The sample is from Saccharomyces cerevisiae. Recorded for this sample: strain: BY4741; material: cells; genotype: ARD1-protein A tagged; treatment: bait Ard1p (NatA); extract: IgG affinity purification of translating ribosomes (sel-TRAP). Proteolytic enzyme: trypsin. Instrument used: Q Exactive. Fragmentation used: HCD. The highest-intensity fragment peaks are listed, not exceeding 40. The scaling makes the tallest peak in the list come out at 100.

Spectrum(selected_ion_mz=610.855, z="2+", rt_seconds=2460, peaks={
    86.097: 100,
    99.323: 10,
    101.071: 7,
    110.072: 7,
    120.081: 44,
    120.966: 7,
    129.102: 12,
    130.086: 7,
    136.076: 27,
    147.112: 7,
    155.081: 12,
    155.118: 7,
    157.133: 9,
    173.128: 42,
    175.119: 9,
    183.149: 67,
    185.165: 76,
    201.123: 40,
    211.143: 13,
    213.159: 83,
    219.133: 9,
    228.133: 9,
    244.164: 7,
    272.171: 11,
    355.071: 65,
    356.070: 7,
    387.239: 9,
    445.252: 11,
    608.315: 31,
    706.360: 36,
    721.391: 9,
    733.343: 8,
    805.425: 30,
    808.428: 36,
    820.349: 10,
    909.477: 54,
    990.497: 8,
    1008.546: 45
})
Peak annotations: 175.12 y_1, 445.25 y_4, 608.32 y_5, 721.39 y_6, 808.43 y_7, 909.48 y_8, 1008.55 y_9, 213.16 b_2, 185.17 a_2, 173.13 internal VT-CO, 201.12 internal VT, 86.10 immonium L/I, 136.08 immonium Y
Proposed sequence: VLVTSIYGVNR
Estimated confidence: secure, 99%
Runners-up: none found
Modified residues: none
Monoisotopic mass: 1219.6925 Da
Share of listed intensity explained: 57%
Bonds covered: 7 of 10
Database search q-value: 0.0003
Protein match: Uncharacterized protein YJR011C (YJR011C, P47086)
Residues: 125-135
Protein's organism: Saccharomyces cerevisiae